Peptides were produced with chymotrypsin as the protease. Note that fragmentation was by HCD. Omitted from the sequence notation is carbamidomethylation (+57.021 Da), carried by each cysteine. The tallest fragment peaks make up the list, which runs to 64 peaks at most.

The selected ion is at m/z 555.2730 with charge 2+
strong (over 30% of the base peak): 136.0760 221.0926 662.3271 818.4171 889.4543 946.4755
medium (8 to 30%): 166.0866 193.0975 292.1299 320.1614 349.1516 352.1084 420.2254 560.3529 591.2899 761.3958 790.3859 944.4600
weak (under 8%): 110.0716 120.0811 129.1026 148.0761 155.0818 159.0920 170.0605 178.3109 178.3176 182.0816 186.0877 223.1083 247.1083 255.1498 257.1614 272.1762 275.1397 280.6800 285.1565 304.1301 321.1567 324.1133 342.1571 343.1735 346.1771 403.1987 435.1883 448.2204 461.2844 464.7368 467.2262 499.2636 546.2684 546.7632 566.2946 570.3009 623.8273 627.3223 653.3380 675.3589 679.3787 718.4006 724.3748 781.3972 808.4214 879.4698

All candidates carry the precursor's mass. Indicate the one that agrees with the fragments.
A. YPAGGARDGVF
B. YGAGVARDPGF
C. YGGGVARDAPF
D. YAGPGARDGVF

YGAGVARDPGF (B). Tally of matched b and y ions: 3 for A, 17 for B, 5 for C and 5 for D.

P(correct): 99%
Fragment assignments:
662.3271  y6
818.4171  y8
136.0760  Y immonium
946.4755  y10
221.0926  b2
889.4543  y9
761.3958  y7
790.3859  b8
320.1614  y3
420.2254  a5
292.1299  b3
193.0975  a2
591.2899  y5
166.0866  y1
349.1516  b4
944.4600  b10
546.2684  prec-H2O^2+
120.0811  F immonium
285.1565  internal-GAGV
343.1735  internal-ARD
546.7632  prec-NH3^2+
321.1567  a4
448.2204  b5
148.0761  y1-H2O
155.0818  internal-PG
223.1083  y2
464.7368  y10-H2O^2+
675.3589  b7
186.0877  internal-GAG
435.1883  y4